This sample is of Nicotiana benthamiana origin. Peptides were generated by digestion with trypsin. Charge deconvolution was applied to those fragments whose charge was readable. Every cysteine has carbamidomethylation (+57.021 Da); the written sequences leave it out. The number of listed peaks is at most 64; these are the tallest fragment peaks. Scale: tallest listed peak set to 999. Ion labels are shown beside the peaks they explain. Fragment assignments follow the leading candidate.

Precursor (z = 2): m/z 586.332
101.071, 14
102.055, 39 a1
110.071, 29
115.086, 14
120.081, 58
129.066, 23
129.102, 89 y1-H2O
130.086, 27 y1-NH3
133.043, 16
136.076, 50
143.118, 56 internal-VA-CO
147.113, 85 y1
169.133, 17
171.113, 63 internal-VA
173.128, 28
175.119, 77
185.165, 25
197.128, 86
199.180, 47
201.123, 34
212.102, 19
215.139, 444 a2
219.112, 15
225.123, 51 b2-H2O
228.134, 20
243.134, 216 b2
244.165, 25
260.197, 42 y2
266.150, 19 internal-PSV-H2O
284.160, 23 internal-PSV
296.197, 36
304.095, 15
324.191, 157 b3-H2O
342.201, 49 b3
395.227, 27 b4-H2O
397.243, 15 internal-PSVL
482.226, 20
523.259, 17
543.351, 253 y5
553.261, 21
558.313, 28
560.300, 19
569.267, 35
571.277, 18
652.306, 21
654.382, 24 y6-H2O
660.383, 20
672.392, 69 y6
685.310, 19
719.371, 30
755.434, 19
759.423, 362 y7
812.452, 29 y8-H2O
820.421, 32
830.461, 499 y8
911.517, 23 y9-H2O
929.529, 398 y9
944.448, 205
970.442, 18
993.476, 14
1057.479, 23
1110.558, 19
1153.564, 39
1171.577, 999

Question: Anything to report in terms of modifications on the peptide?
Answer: The answer is no.

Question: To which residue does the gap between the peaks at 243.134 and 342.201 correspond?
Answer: Observed difference: 99.067. Matching residue: valine (V). Residue mass: 99.068.

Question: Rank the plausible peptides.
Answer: EIVASEPSVLK [secure]

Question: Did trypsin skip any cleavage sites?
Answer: Zero.

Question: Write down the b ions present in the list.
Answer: b2 and b3.